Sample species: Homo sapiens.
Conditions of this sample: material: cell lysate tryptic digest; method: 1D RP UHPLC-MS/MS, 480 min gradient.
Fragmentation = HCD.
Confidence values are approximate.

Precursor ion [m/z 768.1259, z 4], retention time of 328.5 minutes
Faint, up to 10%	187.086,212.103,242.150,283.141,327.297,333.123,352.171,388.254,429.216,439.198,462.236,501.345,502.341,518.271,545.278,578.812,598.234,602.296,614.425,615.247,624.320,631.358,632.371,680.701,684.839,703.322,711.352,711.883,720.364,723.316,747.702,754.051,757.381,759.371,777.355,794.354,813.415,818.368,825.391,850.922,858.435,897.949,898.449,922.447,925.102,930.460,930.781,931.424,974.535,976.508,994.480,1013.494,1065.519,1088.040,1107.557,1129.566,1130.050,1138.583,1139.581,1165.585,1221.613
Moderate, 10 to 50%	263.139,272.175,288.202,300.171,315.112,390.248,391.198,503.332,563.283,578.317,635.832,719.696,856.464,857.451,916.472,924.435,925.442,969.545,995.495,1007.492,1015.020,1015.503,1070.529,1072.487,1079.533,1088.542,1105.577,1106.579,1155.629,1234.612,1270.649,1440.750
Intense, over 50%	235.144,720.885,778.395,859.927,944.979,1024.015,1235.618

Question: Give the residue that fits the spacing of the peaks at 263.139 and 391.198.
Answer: The distance between the peaks is 128.059, which fits the residue mass of glutamine (Q), 128.059.

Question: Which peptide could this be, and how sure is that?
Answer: YVQATC[Carbamidomethyl]ATQGTGLYDGLDWLSHELSKR [0.99]

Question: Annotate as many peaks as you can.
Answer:
y14²⁺: 859.927
a2: 235.144
y18²⁺: 1024.015
y13²⁺: 778.395
y16²⁺: 944.979
y12²⁺: 720.885
b2: 263.139
y7: 856.464
y15²⁺: 916.472
y9: 1155.629
y18-NH3²⁺: 1015.503
WL internal: 300.171
y18-H2O²⁺: 1015.020
y19-NH3²⁺: 1079.533
y10: 1270.649
y17²⁺: 995.495
b3: 391.198
WL-CO internal: 272.175
y8: 969.545
ATC[Carbamidomethyl]-H2O internal: 315.112
y9²⁺: 578.317
y10²⁺: 635.832
b5: 563.283
y19²⁺ 13C: 1088.542
y12: 1440.750
y4: 503.332
y3: 390.248
b4: 462.236
b7: 794.354
y20-H2O²⁺: 1129.566
y19²⁺: 1088.040
y20-NH3²⁺: 1130.050
b5-H2O: 545.278
ATC[Carbamidomethyl] internal: 333.123
y14-H2O²⁺: 850.922
y21-NH3²⁺: 1165.585
y20²⁺: 1138.583
y12-H2O²⁺: 711.883
y20³⁺: 759.371
y5: 632.371
b6: 723.316

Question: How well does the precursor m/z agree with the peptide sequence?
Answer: The calculated m/z comes out at 768.1238, for an error of +2.7 ppm.

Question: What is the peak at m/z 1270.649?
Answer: The peak at m/z 1270.649 comes from y10, that is, the last 10 residues (DWLSHELSKR), charge 1+.

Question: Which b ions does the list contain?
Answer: b2, b3, b4, b5, b6 and b7.

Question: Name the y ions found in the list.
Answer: y3, y4, y5, y7, y8, y9, y10, y12, y13, y14, y15, y16, y17, y18, y19 and y20.